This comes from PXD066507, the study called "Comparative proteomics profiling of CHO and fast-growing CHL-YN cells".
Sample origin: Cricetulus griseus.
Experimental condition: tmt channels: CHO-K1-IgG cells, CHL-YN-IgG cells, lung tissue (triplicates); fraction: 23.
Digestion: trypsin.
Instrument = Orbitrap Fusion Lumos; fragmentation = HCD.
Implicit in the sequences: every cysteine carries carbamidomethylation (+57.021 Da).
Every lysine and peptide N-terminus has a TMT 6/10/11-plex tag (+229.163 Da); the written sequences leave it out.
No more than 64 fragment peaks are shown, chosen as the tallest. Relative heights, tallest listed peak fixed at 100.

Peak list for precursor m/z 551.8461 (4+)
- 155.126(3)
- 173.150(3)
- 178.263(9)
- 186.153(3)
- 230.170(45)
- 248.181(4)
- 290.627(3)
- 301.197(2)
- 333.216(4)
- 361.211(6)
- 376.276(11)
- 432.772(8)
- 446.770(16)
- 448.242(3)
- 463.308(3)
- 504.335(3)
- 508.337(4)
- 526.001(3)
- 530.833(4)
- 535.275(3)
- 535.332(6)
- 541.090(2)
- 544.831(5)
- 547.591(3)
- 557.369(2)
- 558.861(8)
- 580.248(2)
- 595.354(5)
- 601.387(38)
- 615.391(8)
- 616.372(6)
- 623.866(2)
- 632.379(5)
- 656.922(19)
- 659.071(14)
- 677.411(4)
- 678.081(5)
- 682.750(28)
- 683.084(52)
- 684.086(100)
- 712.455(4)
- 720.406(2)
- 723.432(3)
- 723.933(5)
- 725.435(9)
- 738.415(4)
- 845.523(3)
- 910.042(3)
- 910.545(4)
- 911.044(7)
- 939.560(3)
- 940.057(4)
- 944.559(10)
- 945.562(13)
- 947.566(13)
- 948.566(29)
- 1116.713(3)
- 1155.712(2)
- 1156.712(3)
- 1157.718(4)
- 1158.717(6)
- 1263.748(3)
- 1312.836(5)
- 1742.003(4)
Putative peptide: MSSKPVTGKPQK
Chance of being right: 0.99
Calculated monoisotopic mass: 2203.3534 Da
Error: +0.9 ppm
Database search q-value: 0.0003
Neutral mass: 2203.355 Da
Residues whose order the peaks leave open: P5-V6
Matched peaks: intact tag 230.170 | y3+ 601.387 | y8++ 656.922 | b4++ 446.770 | y1+ 376.276 | y6++ 558.861 | y11+++ 615.391 | b1+ 361.211 | b9+++ 535.332 | y8+ 1312.836 | b7++ 595.354 | b6++ 544.831 | y5++ 508.337 | PVTGK internal 712.455 | a1+ 333.216 | y2+ 504.335 | b2+ 448.242 | b3+ 535.275 | y6+ 1116.713 | p-NH3++++ 547.591 | y9+++ 557.369 | y3++ 301.197 | b8++ 623.866